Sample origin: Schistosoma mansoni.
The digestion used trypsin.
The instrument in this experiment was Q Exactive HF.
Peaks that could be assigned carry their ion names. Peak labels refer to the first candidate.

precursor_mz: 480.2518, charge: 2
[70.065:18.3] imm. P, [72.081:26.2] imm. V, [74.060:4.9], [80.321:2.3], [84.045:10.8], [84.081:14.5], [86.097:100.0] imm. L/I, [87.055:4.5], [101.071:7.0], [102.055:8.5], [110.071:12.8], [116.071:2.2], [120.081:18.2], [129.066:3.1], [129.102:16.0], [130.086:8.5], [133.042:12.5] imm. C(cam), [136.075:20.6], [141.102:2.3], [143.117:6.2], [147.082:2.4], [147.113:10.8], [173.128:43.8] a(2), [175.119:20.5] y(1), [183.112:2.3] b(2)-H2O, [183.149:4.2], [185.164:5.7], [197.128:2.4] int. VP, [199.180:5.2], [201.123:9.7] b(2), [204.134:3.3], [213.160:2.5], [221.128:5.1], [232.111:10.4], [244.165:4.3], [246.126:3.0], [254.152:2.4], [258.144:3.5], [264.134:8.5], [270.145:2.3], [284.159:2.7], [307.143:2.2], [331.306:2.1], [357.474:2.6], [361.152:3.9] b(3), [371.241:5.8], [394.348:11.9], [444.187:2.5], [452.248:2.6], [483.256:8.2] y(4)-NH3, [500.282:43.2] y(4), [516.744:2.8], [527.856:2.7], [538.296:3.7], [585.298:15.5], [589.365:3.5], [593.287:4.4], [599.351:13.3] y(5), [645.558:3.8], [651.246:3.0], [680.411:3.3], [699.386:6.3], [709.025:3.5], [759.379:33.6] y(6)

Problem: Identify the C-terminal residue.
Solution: Arginine (R)

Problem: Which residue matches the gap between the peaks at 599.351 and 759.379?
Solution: The match is cysteine (C) with carbamidomethylation: gap 160.028, residue mass 160.031.

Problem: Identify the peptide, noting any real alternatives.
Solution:
* SIC[Carbamidomethyl]VPLDR (prob. 0.95)

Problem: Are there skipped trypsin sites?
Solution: None were missed.

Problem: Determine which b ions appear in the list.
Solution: b2 and b3.